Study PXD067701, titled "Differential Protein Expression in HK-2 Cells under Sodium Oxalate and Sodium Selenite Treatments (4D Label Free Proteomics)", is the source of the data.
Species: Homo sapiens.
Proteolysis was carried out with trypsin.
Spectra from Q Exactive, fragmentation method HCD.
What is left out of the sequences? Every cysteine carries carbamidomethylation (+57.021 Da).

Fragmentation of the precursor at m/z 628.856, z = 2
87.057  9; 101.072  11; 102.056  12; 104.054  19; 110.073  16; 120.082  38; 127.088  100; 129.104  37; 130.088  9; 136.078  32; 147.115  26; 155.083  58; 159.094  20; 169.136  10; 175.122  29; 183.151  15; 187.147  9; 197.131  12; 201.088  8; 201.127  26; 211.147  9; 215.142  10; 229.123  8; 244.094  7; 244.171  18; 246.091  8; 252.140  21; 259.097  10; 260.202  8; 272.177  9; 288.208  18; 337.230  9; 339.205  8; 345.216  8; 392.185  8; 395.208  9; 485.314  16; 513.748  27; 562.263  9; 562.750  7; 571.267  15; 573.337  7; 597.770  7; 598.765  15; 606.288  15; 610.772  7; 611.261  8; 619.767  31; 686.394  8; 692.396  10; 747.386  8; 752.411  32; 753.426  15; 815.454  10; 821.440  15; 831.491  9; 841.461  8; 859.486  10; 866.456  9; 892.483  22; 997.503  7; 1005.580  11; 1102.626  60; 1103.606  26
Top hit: GPPLAETVFTPK [confident]
PTMs: none
Calculated mass: 1255.6812 Da
Intensity explained: 42%
Taxon: Homo sapiens
Observed mass: 1255.697 Da
Cleavage: one end was not made by the enzyme
Order not shown by the fragments: G1-P2, T7-F9
Ion assignments:
- y1, 147.115
- y2, 244.171
- y3, 345.216
- y6, 692.396
- y7, 821.440
- y8, 892.483
- y9, 1005.580
- y10, 1102.626
- b2, 155.083
- b3, 252.140
- y1-H2O, 129.104
- y1-NH3, 130.088
- y5-H2O, 573.337
- a2, 127.088
- E immonium, 102.056
- F immonium, 120.082